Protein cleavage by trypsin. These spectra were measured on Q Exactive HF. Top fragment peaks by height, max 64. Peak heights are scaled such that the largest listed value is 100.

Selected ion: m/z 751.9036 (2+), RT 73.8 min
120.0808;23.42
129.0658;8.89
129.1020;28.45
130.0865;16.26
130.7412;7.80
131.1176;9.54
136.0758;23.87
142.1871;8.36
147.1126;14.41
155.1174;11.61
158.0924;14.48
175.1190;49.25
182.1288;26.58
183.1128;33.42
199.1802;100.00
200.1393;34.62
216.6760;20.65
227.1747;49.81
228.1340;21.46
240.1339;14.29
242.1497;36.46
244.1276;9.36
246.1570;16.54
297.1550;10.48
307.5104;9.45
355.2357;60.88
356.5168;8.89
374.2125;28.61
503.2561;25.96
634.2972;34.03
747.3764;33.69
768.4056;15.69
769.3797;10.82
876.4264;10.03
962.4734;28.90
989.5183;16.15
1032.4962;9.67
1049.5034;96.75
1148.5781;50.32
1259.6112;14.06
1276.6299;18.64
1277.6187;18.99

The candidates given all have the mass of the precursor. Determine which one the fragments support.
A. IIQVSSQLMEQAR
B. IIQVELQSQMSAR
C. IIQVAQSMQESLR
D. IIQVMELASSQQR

Answer: A
Matching the b and y ions to the spectrum gives 12 for A, 7 for B, 6 for C and 6 for D.

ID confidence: firm
Annotated peaks:
y(1)-NH3	158.0924
y(1)	175.1190
a(2)	199.1802
int(QV-CO)	200.1393
b(2)	227.1747
int(QV)	228.1340
int(IQ)	242.1497
y(2)	246.1570
b(3)	355.2357
y(3)	374.2125
y(4)	503.2561
y(5)	634.2972
y(6)	747.3764
y(8)	962.4734
y(9)	1049.5034
y(10)	1148.5781
y(11)-NH3	1259.6112
y(11)	1276.6299